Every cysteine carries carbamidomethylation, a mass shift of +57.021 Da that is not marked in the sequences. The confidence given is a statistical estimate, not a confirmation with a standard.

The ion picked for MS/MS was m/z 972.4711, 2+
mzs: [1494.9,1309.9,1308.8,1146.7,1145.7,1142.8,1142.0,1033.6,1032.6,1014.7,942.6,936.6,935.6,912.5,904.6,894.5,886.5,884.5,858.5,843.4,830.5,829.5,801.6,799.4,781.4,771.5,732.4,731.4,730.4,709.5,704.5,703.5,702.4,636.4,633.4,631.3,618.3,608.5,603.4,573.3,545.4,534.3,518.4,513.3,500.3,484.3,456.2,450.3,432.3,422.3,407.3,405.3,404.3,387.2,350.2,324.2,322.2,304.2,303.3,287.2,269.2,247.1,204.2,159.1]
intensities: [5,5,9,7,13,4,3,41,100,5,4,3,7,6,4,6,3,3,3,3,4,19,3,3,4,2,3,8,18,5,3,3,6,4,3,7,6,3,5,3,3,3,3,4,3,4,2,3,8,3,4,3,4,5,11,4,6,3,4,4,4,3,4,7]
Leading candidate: GAGTYWYLPPECFVVGK
Probability correct: 99%
Other contenders: none
Modifications: only the fixed ones | Precursor error: -0.6 ppm | Matched intensity: 64% | Cleavages seen: 9 of 16 | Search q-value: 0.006 | Termini: one end was not made by the enzyme | Order not shown by the fragments: G1-T4, P10-E11, C12-V14, G16-K17
Explained peaks:
y2: 204.2
y3: 303.3
y6: 709.5
y8: 935.6
y9: 1032.6
y10: 1145.7
y11: 1308.8
y12: 1494.9
y13++: 829.5
b4: 287.2
b5: 450.3
b6: 636.4
b7: 799.4
b8: 912.5
y9-H2O: 1014.7
b4-H2O: 269.2
b5-H2O: 432.3
b6-H2O: 618.3
b7-H2O: 781.4
b8-H2O: 894.5
a5: 422.3
a6: 608.5
a7: 771.5
imm W: 159.1
y8 iso1: 936.6
y9 iso1: 1033.6
y10 iso1: 1146.7
y11 iso1: 1309.9

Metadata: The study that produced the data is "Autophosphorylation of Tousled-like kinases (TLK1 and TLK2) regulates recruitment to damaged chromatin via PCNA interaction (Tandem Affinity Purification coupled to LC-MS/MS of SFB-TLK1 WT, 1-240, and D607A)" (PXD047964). Taxonomy: Homo sapiens. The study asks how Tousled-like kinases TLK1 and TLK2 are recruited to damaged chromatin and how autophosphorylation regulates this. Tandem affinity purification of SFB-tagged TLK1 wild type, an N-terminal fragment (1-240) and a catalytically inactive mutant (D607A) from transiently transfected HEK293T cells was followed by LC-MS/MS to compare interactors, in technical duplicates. Sample conditions: strain: HEK293T; material: cells; treatment: tandem affinity purification with SFB-TLK1 bait; extract: streptavidin and S-protein affinity purified complexes. Cleavage enzyme: trypsin. Instrument used: Orbitrap Fusion Lumos. Fragment masses are of low resolution, good to about 0.5 m/z.